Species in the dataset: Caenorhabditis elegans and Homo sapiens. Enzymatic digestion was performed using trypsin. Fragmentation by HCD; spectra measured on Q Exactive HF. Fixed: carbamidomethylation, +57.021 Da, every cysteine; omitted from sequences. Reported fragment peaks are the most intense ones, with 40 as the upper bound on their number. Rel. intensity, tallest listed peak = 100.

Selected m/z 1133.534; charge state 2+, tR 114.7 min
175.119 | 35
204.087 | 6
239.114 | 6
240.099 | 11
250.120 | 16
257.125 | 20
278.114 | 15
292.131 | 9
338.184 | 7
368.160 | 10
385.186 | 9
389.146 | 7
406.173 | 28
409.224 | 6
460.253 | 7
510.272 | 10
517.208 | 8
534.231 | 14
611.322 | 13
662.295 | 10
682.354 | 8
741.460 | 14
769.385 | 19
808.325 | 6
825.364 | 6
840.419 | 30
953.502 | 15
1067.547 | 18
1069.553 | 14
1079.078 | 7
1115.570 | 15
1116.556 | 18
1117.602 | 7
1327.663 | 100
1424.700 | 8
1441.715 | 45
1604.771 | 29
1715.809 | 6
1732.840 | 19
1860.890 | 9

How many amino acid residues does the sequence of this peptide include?
It contains 19 residues.

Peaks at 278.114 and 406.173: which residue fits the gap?
The difference is 128.059, which corresponds to glutamine (Q), residue mass 128.059.

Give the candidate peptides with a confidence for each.
NYQQQYNPYNIASATTAYR
Reliability: 0.99

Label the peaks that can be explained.
175.119 y(1) | 250.120 a(2) | 257.125 int QQ | 278.114 b(2) | 292.131 int YQ | 338.184 y(2) | 385.186 int QQQ | 389.146 b(3)-NH3 | 406.173 b(3) | 409.224 y(3) | 510.272 y(4) | 517.208 b(4)-NH3 | 534.231 b(4) | 611.322 y(5) | 662.295 b(5) | 682.354 y(6) | 769.385 y(7) | 808.325 b(6)-NH3 | 825.364 b(6) | 840.419 y(8) | 953.502 y(9) | 1067.547 y(10) | 1327.663 y(12) | 1424.700 y(13)-NH3 | 1441.715 y(13) | 1604.771 y(14) | 1715.809 y(15)-NH3 | 1732.840 y(15) | 1860.890 y(16)

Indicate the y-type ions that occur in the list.
y1, y2, y3, y4, y5, y6, y7, y8, y9, y10, y12, y13, y14, y15 and y16.

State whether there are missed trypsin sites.
No, none.